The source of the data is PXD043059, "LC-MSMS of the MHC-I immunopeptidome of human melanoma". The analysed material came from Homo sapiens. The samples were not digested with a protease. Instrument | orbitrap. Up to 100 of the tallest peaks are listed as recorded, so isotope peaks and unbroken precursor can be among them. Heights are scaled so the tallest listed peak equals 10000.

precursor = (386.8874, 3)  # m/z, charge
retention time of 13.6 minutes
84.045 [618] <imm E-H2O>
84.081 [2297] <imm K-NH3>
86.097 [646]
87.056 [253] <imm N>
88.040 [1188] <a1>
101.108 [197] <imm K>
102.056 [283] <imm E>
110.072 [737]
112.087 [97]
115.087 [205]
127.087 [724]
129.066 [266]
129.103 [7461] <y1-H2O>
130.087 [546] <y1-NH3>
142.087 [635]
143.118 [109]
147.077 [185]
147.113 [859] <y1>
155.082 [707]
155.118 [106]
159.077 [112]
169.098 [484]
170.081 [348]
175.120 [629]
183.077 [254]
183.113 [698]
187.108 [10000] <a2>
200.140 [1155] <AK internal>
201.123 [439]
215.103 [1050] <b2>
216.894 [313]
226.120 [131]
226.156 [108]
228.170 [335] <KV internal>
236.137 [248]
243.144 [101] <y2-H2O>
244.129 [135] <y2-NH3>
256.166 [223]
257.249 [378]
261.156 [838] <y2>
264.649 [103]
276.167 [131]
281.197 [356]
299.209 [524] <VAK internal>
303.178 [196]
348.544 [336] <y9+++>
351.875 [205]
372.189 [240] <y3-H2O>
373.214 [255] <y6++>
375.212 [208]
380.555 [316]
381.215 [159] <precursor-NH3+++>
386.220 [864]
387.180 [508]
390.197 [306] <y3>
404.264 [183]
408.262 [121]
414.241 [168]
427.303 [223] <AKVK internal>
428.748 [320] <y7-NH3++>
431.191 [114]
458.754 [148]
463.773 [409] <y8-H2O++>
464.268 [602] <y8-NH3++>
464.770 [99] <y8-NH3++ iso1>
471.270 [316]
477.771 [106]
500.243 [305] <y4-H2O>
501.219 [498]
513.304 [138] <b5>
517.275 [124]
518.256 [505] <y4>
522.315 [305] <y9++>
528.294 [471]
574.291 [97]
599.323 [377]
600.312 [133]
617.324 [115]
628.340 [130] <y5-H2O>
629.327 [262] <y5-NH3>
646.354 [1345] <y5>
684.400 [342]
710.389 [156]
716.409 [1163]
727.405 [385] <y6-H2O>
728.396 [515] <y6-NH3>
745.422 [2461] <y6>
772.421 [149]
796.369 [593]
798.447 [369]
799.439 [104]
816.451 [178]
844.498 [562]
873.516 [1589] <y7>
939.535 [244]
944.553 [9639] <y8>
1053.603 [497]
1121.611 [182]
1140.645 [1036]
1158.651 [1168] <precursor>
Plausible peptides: {"DVAKVKQENK": 0.99}
Calculated mass: 1157.6404 Da; Precursor error: -0.1 ppm; Cleavages seen: 9 of 9; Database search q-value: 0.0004; Measured neutral mass: 1157.640 Da; Residues the ladder does not order: none